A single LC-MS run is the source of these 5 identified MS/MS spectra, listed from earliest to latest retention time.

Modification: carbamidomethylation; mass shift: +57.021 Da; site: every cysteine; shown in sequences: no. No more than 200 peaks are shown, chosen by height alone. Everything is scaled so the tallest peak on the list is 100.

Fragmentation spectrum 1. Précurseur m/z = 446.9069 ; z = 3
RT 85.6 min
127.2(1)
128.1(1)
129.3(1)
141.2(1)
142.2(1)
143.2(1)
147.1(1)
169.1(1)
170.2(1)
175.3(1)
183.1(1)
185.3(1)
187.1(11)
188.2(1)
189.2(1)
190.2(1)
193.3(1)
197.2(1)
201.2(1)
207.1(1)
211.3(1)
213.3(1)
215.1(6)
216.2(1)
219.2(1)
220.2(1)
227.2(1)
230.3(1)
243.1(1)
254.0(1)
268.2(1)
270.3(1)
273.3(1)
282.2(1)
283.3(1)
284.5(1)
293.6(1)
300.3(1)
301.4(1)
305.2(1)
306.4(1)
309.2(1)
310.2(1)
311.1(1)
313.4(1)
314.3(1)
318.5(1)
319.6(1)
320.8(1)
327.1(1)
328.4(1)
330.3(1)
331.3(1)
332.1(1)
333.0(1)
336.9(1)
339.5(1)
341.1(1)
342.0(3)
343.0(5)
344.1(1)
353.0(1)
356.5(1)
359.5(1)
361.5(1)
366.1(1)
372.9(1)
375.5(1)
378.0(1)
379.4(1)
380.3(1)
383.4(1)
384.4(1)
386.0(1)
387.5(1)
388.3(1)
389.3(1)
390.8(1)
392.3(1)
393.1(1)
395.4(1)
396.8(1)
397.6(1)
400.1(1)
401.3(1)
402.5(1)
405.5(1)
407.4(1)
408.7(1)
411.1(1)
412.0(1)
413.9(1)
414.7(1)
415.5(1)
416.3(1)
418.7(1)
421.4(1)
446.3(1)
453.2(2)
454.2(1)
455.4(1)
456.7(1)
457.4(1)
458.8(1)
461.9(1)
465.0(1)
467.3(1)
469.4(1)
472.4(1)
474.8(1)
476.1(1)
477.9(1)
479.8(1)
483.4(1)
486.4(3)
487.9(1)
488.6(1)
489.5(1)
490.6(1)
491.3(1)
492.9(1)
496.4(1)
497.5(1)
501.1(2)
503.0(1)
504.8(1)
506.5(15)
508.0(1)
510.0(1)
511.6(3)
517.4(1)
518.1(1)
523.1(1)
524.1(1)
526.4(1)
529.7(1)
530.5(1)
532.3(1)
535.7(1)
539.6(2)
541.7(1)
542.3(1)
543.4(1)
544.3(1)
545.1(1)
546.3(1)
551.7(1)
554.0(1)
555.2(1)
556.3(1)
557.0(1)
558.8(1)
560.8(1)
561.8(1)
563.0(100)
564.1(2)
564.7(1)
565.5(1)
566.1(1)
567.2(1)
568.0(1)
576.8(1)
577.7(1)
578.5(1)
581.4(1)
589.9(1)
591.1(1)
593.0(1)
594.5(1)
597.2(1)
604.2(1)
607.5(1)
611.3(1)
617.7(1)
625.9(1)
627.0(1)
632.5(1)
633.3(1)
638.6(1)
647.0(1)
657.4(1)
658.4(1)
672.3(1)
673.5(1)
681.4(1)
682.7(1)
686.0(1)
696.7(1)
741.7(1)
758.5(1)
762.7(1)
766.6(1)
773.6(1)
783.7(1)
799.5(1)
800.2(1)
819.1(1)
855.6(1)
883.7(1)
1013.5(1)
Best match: DVLEVTTKFMR
Estimated probability: 90%
Other possibilities: none in contention
Precursor mass error: -1.8 ppm | Explained intensity: 73% | Bond coverage: 3 of 10 | Order not fixed by the main ion series: D1-V2, E4-T6, T7-R11
Explained peaks:
- y5²⁺, 342.0
- y8²⁺ +EVT, 506.5
- y9²⁺ +L, 563.0
- b2 +DV, 215.1
- a2, 187.1

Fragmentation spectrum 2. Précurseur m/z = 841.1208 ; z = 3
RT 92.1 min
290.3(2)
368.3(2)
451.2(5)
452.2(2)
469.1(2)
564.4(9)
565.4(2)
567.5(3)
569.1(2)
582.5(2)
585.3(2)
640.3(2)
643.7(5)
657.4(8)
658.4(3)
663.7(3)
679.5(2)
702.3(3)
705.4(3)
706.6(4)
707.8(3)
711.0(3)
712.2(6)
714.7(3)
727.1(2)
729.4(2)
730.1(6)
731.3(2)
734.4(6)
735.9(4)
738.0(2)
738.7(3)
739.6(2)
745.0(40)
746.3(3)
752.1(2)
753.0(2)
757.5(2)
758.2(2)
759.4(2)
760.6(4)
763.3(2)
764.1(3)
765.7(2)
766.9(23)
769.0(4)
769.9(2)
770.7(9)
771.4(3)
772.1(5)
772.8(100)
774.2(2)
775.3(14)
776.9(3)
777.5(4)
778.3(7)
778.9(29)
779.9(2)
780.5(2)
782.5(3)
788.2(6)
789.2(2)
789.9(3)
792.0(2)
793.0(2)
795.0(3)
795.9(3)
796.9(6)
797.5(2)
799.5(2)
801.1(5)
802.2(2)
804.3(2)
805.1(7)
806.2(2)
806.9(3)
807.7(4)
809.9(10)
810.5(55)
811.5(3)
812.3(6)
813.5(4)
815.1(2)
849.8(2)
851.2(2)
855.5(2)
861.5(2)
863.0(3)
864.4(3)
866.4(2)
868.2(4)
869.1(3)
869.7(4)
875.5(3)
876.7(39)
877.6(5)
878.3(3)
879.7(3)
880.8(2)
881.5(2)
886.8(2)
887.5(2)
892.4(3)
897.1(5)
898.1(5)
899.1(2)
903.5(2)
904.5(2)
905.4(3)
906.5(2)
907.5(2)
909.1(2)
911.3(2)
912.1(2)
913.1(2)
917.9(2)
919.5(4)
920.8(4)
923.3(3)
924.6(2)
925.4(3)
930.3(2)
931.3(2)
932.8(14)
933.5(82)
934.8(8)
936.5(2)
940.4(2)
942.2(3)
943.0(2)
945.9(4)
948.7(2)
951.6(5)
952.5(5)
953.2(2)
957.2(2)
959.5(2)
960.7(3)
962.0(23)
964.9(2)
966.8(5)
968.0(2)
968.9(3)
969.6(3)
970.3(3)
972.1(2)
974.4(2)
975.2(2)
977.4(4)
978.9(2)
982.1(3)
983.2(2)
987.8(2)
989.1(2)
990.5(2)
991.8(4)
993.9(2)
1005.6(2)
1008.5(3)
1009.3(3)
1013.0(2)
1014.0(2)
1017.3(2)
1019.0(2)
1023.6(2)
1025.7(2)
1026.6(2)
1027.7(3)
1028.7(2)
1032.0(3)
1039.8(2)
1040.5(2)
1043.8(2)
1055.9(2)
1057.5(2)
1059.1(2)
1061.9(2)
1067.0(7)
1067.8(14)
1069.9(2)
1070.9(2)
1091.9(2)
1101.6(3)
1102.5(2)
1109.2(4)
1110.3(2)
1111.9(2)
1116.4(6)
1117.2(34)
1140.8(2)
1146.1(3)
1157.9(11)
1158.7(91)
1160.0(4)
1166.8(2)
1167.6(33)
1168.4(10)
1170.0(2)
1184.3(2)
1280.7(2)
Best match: DPSATIGKNCKIGPNVVIGPNVTIG
Estimated probability: 90%
Other possibilities: none in contention
Precursor mass error: +1.4 ppm | Explained intensity: 24% | Bond coverage: 5 of 24 | Order not fixed by the main ion series: D1-V16, V17-I18, P20-V22, I24-G25
Explained peaks:
- y7, 657.4
- y9 +VI, 869.7
- b18²⁺, 933.5
- b19²⁺ +G, 962.0
- b22³⁺ +PNV, 745.0
- b23²⁺ +T, 1167.6
- b23³⁺, 778.9
- y8 or b8, 770.7
- y17²⁺ or b17²⁺, 876.7
- y7 M+1, 658.4

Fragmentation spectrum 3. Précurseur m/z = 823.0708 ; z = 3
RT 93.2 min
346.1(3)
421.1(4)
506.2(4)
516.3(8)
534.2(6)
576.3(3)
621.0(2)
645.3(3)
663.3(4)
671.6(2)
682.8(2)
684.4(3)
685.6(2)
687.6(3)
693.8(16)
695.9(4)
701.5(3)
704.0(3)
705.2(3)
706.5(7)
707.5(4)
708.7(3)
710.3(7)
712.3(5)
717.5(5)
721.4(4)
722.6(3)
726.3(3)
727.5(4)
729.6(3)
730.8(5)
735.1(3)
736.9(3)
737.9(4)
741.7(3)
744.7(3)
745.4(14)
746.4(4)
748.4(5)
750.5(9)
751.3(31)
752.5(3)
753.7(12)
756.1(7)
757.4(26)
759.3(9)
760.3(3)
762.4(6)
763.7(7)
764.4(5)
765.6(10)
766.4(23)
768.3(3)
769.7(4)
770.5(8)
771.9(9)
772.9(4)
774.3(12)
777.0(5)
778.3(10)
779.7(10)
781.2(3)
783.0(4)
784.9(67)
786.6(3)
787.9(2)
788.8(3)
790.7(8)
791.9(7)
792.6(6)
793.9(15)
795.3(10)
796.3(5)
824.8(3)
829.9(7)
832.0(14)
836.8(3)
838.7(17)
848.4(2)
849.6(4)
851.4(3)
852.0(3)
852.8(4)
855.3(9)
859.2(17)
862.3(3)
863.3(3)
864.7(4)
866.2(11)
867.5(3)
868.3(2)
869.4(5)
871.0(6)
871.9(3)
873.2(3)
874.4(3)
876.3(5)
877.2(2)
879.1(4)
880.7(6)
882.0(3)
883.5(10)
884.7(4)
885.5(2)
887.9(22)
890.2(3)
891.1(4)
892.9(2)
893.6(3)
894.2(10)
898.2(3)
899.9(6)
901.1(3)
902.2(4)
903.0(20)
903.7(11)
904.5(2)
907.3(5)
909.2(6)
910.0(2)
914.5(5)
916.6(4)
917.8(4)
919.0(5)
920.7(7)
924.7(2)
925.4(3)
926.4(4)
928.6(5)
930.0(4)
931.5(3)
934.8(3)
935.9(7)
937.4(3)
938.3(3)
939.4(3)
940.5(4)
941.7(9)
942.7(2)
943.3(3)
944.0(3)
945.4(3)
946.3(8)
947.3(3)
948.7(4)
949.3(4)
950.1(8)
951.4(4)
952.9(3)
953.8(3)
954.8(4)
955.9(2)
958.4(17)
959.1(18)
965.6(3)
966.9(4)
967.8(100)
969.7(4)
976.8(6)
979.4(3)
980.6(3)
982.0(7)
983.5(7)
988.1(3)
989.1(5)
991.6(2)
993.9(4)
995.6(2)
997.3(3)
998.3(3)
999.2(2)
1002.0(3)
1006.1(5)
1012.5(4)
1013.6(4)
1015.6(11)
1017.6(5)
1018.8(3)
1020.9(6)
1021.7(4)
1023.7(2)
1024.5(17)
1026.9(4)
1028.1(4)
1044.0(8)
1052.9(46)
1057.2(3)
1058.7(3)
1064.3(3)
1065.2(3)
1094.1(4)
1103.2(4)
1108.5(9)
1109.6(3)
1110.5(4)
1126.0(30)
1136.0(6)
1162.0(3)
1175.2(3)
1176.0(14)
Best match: DTFGIEEGLM[Oxidation]TTVHATTATQKTV
Estimated probability: 99%
Other possibilities: none in contention
Precursor mass error: -1.7 ppm | Explained intensity: 29% | Bond coverage: 10 of 22 | Order not fixed by the main ion series: G8-L9, M10-T16, T17-K21, T22-V23
Explained peaks:
- y7, 748.4
- y14²⁺, 753.7
- y16²⁺ +GL, 838.7
- y17²⁺ +E, 903.0
- y18²⁺ +E, 967.8
- y19²⁺ +I, 1024.5
- y20²⁺ +G, 1052.9
- y21²⁺ +F, 1126.0
- y21³⁺, 751.3
- y22³⁺ +T, 784.9
- b4, 421.1
- b5 +I, 534.2
- b6 +E, 663.3
- b21³⁺, 750.5
- b14-H2O²⁺, 765.6
- b14²⁺ or b7-H2O, 774.3

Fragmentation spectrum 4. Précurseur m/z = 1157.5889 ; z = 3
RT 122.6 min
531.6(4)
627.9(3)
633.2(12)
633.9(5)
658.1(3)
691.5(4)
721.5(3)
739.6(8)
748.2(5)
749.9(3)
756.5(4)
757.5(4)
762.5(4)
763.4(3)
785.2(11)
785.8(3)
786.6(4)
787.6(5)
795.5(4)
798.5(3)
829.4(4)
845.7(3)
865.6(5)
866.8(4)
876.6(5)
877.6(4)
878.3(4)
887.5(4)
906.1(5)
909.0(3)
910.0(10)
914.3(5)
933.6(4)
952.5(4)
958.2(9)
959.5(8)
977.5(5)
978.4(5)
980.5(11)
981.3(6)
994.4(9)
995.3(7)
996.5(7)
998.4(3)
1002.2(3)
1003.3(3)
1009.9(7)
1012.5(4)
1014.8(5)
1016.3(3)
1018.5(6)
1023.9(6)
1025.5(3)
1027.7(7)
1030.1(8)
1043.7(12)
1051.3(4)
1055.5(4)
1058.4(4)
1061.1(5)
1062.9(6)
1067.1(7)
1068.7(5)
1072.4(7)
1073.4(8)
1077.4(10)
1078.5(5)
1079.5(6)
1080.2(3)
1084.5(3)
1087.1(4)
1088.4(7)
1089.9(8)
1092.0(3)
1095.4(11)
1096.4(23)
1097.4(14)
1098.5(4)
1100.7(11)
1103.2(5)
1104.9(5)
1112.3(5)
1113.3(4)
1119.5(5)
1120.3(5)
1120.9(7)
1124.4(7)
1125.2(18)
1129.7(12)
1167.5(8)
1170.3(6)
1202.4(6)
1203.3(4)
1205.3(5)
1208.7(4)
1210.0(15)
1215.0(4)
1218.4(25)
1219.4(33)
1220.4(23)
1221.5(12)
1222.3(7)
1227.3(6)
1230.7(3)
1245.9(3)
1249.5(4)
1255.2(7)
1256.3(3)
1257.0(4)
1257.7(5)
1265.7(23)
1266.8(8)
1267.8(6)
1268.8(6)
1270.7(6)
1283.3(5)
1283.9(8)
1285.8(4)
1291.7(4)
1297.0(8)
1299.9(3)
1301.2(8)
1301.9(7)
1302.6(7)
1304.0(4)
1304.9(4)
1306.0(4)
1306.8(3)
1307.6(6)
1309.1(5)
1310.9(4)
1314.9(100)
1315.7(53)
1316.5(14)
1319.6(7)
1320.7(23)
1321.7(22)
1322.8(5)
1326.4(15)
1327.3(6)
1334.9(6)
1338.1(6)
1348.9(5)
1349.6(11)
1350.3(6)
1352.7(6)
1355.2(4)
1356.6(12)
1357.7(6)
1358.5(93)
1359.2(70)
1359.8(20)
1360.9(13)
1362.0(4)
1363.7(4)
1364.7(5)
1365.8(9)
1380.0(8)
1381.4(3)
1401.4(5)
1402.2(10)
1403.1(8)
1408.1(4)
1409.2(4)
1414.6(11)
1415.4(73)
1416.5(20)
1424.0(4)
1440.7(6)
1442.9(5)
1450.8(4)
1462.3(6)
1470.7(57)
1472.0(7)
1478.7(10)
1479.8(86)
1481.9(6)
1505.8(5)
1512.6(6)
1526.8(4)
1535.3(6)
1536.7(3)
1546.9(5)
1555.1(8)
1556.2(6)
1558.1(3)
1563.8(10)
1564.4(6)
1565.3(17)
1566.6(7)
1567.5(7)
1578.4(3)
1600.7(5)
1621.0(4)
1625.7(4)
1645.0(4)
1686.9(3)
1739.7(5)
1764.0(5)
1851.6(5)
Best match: DASAGIQLSPQFVKLVSWYDNEWGYSRRVV
Estimated probability: 90%
Other possibilities: none in contention
Precursor mass error: +0.9 ppm | Explained intensity: 14% | Bond coverage: 5 of 29 | Order not fixed by the main ion series: D1-A4, G5-I6, Q7-L8, P10-D20, N21-V30
Explained peaks:
- y10, 1265.7
- y21²⁺, 1314.9
- y22²⁺ +S, 1358.5
- y24²⁺ +QL, 1478.7
- y26²⁺ +GI, 1563.8
- y23²⁺ or a14, 1414.6
- y10 M+1, 1266.8

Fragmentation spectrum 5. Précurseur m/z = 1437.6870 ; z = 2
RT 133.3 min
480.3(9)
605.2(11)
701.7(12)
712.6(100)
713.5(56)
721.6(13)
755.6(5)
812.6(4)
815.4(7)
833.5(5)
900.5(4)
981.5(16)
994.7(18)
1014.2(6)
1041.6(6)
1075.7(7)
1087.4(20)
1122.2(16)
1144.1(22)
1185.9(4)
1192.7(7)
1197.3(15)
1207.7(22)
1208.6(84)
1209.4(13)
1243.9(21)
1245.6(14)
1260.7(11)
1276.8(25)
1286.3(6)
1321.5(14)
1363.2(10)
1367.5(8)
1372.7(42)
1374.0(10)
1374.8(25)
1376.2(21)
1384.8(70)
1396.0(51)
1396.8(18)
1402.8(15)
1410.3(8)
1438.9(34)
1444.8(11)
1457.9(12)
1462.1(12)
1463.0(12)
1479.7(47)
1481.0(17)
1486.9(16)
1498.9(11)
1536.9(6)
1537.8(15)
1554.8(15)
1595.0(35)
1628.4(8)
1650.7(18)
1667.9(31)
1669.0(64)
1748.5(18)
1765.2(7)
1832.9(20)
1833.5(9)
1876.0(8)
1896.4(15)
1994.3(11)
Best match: DATAQMAILQFMSAGMPEVAVPVTVHC
Estimated probability: 90%
Other possibilities: none in contention
Precursor mass error: +0.4 ppm | Explained intensity: 30% | Bond coverage: 6 of 26 | Order not fixed by the main ion series: D1-M12, S13-A14, P17-E18, V19-V21, P22-C27
Explained peaks:
- y6, 712.6
- y9 +VAV, 981.5
- y11 +PE, 1207.7
- y13 +GM, 1396.0
- b12, 1321.5
- b14 +SA, 1479.7
- b15 +G, 1536.9
- b16 +M, 1667.9
- b16-NH3, 1650.7
- b18-H2O, 1876.0
- y6 M+1, 713.5
- y13 M+1, 1396.8

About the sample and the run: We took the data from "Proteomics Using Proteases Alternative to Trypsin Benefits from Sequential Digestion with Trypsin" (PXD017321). Taxon: Schizosaccharomyces pombe OY26. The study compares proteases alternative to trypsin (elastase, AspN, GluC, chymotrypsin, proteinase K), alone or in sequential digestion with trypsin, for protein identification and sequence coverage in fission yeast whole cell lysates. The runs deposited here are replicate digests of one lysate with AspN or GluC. The protease here was Asp-N. For these measurements the instrument was LTQ Orbitrap Elite and fragmentation was done by CID. Fragments were measured at unit resolution, so match them within 0.5 m/z.